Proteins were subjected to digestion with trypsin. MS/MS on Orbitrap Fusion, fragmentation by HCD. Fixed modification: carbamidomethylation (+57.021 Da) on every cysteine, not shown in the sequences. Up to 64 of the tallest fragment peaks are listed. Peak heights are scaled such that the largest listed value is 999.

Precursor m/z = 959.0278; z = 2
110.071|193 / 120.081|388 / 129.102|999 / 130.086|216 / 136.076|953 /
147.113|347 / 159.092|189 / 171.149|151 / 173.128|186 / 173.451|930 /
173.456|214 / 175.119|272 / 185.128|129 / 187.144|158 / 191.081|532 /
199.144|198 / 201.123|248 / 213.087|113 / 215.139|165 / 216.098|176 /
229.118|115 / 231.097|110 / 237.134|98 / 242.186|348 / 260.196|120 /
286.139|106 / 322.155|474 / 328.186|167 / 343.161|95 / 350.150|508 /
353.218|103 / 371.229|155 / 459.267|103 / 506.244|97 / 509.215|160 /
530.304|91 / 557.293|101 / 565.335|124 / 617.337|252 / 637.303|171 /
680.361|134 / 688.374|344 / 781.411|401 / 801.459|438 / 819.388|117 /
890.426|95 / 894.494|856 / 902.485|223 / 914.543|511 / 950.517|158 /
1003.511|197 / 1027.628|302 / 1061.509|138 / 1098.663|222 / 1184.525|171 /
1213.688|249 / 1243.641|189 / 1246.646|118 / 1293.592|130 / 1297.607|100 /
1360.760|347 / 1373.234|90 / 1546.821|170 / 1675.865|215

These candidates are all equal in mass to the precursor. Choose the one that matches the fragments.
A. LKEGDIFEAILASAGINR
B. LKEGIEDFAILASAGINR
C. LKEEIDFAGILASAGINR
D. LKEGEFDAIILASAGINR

(D)
Matched fragment ions of the b and y series: 13 for A, 13 for B, 13 for C and 20 for D.

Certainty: high
Matched peaks: 914.543 = y9, 801.459 = y8, 120.081 = imm. F, 242.186 = b2, 1360.760 = y13, 688.374 = y7, 1027.628 = y10, 175.119 = y1, 617.337 = y6, 1213.688 = y12, 902.485 = y17++, 1098.663 = y11, 1675.865 = y16, 1003.511 = b9, 216.098 = int. SAG, 1546.821 = y15, 950.517 = p-NH3++, 371.229 = b3, 819.388 = b7, 353.218 = b3-H2O, 459.267 = y4, 557.293 = b5, 890.426 = b8, 530.304 = y5